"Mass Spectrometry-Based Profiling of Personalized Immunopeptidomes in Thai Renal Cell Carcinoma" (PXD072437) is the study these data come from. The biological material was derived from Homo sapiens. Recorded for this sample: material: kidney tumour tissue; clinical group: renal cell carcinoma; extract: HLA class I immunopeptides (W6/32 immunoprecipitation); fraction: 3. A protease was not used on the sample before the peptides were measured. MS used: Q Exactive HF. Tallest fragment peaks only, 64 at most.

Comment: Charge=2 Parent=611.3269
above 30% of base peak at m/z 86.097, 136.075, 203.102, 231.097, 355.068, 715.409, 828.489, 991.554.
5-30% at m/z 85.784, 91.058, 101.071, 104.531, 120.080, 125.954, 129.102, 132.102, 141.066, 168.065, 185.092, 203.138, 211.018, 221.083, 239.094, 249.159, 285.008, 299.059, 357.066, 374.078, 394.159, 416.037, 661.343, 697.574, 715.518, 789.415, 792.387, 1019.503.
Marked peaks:
86.097 L/I immonium
101.071 Q immonium
132.102 y1
136.075 Y immonium
203.102 a2
203.138 y2
231.097 b2
394.159 b3
715.409 y6
792.387 b6
828.489 y7
991.554 y8
1019.503 b8
Interpretation: TEYLERVQAL
Estimated confidence: 0.99
Alternative assignments: none
Mods: none
Formula: C54H88N14O18
Calculated mass: 1220.6401 Da
Mass error: -0.7 ppm
Backbone bonds with an ion: 6 of 9
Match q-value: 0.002
Species: Homo sapiens